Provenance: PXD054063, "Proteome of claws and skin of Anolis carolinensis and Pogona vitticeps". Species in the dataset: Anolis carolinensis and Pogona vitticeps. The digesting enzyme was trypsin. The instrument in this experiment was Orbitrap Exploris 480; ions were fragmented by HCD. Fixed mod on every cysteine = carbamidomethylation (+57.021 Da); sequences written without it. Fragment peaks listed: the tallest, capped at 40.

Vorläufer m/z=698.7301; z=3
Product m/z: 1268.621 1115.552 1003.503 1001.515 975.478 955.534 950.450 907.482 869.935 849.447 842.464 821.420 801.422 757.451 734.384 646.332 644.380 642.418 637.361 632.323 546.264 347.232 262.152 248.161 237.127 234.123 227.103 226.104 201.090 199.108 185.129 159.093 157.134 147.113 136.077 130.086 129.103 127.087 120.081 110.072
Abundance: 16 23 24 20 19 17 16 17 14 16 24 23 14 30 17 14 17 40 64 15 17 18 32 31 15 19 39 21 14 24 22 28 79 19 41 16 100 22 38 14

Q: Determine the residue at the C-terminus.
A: The residue is lysine (K).

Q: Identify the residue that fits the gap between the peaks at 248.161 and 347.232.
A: Peak-to-peak difference 99.071; matches valine (V), residue mass 99.068.

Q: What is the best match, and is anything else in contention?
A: AIPELTKLLNDEDPVVVTK (secure)

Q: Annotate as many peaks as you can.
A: 129.103 y1-H2O+, 130.086 y1-NH3+, 147.113 y1+, 157.134 a2+, 185.129 b2+, 248.161 y2+, 347.232 y3+, 642.418 y6+, 757.451 y7+, 842.464 y15++, 955.534 y17++, 1001.515 y9+, 1115.552 y10+

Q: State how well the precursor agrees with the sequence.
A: Expected m/z 698.7279; deviation +3.1 ppm.